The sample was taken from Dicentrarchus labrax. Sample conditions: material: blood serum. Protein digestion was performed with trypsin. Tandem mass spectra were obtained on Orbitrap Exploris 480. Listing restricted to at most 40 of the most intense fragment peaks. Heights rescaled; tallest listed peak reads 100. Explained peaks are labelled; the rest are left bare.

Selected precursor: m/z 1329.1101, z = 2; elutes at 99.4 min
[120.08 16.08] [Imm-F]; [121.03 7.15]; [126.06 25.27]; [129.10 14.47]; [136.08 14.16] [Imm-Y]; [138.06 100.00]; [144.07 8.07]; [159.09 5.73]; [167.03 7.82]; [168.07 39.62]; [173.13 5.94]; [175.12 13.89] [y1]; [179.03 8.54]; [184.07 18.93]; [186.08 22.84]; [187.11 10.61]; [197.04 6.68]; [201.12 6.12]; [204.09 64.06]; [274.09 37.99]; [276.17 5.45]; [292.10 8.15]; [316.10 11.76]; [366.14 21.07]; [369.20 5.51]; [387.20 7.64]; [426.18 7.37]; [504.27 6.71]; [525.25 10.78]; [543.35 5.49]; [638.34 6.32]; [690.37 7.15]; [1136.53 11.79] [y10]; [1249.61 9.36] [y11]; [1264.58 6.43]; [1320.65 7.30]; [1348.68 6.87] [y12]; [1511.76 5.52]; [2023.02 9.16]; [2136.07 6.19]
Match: QYFSDFTQEYVISMEDVEASLR [60%]